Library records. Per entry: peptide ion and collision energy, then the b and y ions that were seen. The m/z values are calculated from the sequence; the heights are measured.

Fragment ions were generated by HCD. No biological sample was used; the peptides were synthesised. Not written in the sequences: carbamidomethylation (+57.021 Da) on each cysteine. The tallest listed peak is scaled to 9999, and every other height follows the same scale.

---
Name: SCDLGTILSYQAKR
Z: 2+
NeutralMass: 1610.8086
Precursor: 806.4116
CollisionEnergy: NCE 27
mass_to_charge: [175.119, 248.070, 303.214, 363.097, 374.251, 476.181, 489.790, 502.310, 533.202, 540.314, 568.825, 625.367, 634.250, 665.373, 682.880, 747.334, 752.405, 762.896, 860.418, 865.489, 947.450, 978.573, 1079.621, 1136.642, 1249.726, 1364.753, 1437.704]
ab: [1667, 2483, 718, 9281, 1095, 1664, 185, 1278, 1117, 272, 1273, 3418, 1501, 1875, 2123, 890, 7099, 878, 654, 9999, 214, 4863, 3659, 9447, 1671, 2595, 157]
assignment: ["y(1)", "b(2)", "y(2)", "b(3)", "y(3)", "b(4)", "y(8)++", "y(4)", "b(5)", "y(9)++", "y(10)++", "y(11)++", "b(6)", "y(5)", "y(12)++", "b(7)", "y(6)", "y(13)++", "b(8)", "y(7)", "b(9)", "y(8)", "y(9)", "y(10)", "y(11)", "y(12)", "b(13)"]

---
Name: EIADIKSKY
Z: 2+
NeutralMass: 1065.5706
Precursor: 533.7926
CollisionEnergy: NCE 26
mass_to_charge: [182.081, 243.134, 310.176, 314.171, 319.697, 377.211, 397.208, 412.729, 429.198, 443.256, 469.271, 542.282, 638.387, 753.414, 757.409, 824.451, 885.504, 937.535]
ab: [3542, 3010, 442, 327, 895, 648, 1076, 2416, 610, 908, 1295, 331, 2439, 2798, 328, 9999, 1394, 191]
assignment: ["y(1)", "b(2)", "y(2)", "b(3)", "y(5)++", "y(6)++", "y(3)", "y(7)++", "b(4)", "b(8)++", "y(8)++", "b(5)", "y(5)", "y(6)", "b(7)", "y(7)", "b(8)", "y(8)"]

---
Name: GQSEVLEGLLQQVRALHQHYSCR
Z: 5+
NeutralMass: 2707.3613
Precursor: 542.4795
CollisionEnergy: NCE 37
mass_to_charge: [175.119, 186.087, 273.119, 335.150, 361.656, 402.162, 422.182, 425.685, 494.214, 501.230, 518.928, 561.615, 585.245, 599.309, 614.314, 637.004, 656.011, 664.325, 699.025, 713.860, 722.304, 777.889, 841.918, 850.362, 898.460, 955.002, 983.513, 987.421, 1048.034]
ab: [2590, 4570, 1404, 978, 3942, 1723, 3823, 548, 2097, 2705, 1733, 5122, 9252, 9247, 939, 1555, 6542, 1510, 2135, 2534, 9999, 6225, 8031, 3430, 6547, 629, 1926, 1144, 1000]
assignment: ["y(1)", "b(2)", "b(3)", "y(2)", "y(5)++", "b(4)", "y(3)", "y(6)++", "y(7)++", "b(5)", "y(12)+++", "y(13)+++", "y(4)", "y(14)+++", "b(6)", "y(15)+++", "y(16)+++", "y(10)++", "y(17)+++", "y(11)++", "y(5)", "y(12)++", "y(13)++", "y(6)", "y(14)++", "y(15)++", "y(16)++", "y(7)", "y(17)++"]

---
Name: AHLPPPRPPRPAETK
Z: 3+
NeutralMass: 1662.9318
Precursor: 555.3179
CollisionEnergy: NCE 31
mass_to_charge: [147.113, 209.103, 248.160, 322.187, 385.227, 545.293, 574.830, 623.357, 671.883, 708.897, 728.425, 796.955, 895.500, 1148.653, 1245.706]
ab: [37, 3823, 65, 2087, 20, 83, 80, 471, 9999, 55, 3791, 44, 182, 35, 28]
assignment: ["y(1)", "b(2)", "y(2)", "b(3)", "b(7)++", "y(5)", "y(10)++", "y(11)++", "y(12)++", "b(13)++", "y(13)++", "y(14)++", "y(8)", "y(10)", "y(11)"]

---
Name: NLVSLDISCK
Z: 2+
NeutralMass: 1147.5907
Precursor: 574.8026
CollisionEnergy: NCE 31
mass_to_charge: [147.113, 228.134, 307.143, 327.203, 394.175, 414.235, 461.239, 507.260, 622.286, 642.346, 735.371, 822.403, 921.471, 1034.555]
ab: [357, 4631, 1297, 3022, 2905, 147, 49, 1808, 2053, 38, 1482, 9999, 8944, 165]
assignment: ["y(1)", "b(2)", "y(2)", "b(3)", "y(3)", "b(4)", "y(8)++", "y(4)", "y(5)", "b(6)", "y(6)", "y(7)", "y(8)", "y(9)"]

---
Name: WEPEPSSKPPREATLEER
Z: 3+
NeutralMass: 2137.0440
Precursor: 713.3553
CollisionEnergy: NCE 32
mass_to_charge: [175.119, 217.106, 304.162, 316.129, 413.182, 542.225, 550.788, 599.315, 647.336, 663.362, 706.878, 718.373, 750.394, 798.921, 847.416, 863.442, 911.968, 917.952, 976.490, 982.473, 1197.622]
ab: [962, 204, 1172, 1337, 61, 54, 67, 1809, 164, 327, 758, 133, 983, 9999, 110, 684, 9174, 111, 314, 112, 54]
assignment: ["y(1)", "y(3)++", "y(2)", "b(2)", "b(3)", "b(4)", "y(9)++", "y(10)++", "y(5)", "y(11)++", "y(12)++", "y(6)", "y(13)++", "y(14)++", "y(7)", "y(15)++", "y(16)++", "b(16)++", "y(17)++", "b(17)++", "y(10)"]

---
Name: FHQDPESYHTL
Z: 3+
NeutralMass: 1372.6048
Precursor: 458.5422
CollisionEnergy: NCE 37
mass_to_charge: [132.102, 233.150, 264.614, 285.135, 313.140, 370.208, 413.193, 528.220, 533.272, 620.304, 625.273]
ab: [1384, 567, 1236, 9735, 380, 2442, 2964, 9999, 343, 1254, 712]
assignment: ["y(1)", "y(2)", "b(4)++", "b(2)", "b(5)++", "y(3)", "b(3)", "b(4)", "y(4)", "y(5)", "b(5)"]

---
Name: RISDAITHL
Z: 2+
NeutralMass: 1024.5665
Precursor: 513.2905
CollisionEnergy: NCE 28
mass_to_charge: [132.102, 269.161, 328.690, 370.208, 379.214, 447.743, 472.251, 483.293, 543.289, 554.330, 656.373, 756.389, 757.420, 869.473, 894.479]
ab: [104, 5717, 109, 2428, 551, 6659, 1976, 179, 821, 1316, 3957, 92, 9999, 213, 351]
assignment: ["y(1)", "y(2)", "b(6)++", "y(3)", "b(7)++", "b(8)++", "b(4)", "y(4)", "b(5)", "y(5)", "b(6)", "y(7)", "b(7)", "y(8)", "b(8)"]